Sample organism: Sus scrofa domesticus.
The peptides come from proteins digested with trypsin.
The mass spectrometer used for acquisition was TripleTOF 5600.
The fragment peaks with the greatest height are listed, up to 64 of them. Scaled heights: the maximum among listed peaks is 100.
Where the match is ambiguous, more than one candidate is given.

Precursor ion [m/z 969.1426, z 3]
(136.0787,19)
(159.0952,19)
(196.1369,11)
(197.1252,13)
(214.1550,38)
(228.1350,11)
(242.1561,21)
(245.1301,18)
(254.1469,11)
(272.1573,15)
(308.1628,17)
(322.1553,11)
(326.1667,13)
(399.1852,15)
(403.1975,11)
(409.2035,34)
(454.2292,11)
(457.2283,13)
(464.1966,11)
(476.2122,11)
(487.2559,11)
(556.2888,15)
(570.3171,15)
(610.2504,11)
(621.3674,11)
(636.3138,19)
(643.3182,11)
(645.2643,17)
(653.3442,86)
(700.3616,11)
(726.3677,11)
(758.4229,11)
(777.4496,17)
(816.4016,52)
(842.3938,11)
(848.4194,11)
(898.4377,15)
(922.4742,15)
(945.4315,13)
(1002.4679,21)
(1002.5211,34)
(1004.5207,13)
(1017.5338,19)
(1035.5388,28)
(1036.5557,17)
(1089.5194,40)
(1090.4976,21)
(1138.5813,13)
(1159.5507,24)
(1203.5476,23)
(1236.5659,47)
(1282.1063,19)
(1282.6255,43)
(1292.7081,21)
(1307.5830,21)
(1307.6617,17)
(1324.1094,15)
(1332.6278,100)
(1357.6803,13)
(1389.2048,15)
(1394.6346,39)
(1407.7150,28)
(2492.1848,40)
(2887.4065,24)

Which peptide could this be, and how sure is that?
QITASSFYRTWGLSAFSWYPFYAR
Conf.: almost certain, 99%

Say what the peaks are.
214.1550 is a2, 245.1301 is int(PF), 254.1469 is int(LSA-H2O), 272.1573 is int(LSA), 326.1667 is b3-NH3, 556.2888 is y4, 636.3138 is y5-NH3, 653.3442 is y5, 816.4016 is y6, 898.4377 is b8, 1002.4679 is y7, 1089.5194 is y8, 1159.5507 is y18 2+, 1236.5659 is y9, 1282.1063 is y21 2+, 1324.1094 is y22-NH3 2+, 1332.6278 is y22 2+, 1389.2048 is y23 2+, 1394.6346 is y11, 2492.1848 is y20

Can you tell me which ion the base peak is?
The peak at m/z 1332.6278 is y22 2+: the last 22 residues (TASSFYRTWGLSAFSWYPFYAR), charge 2+.

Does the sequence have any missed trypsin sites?
Missed sites: 1, after R9.